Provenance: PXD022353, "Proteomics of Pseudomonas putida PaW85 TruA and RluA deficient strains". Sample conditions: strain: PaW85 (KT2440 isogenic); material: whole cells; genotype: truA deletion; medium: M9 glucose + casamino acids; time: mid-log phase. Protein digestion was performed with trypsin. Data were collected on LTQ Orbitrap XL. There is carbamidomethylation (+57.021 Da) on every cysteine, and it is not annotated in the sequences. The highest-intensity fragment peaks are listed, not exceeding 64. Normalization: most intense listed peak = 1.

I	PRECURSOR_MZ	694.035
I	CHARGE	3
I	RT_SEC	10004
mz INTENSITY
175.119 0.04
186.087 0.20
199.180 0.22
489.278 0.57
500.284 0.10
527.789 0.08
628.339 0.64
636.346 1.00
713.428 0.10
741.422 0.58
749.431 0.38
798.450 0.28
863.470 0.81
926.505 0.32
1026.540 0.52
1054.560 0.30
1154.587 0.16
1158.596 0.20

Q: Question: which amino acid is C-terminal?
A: Arginine [R].

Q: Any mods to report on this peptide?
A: No modification to report.

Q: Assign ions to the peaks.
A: y1 = 175.119 | int(GQ) = 186.087 | y4 = 489.278 | b4 = 500.284 | b9++ = 527.789 | b5 = 628.339 | y5 = 636.346 | a6 = 713.428 | b6 = 741.422 | y6 = 749.431 | b7 = 798.450 | y7 = 863.470 | b8 = 926.505 | y8 = 1026.540 | b9 = 1054.560 | y9 = 1154.587

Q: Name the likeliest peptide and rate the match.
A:
  TRLEQIGQQYNLFSQVR (very strong, 99%)

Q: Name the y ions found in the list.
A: y1, y4, y5, y6, y7, y8 and y9.

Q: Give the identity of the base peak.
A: m/z 636.346: y5, the last 5 residues (FSQVR), charge 1+.

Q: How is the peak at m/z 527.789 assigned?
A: m/z 527.789 represents b9++, namely the first 9 residues (TRLEQIGQQ), charge 2+.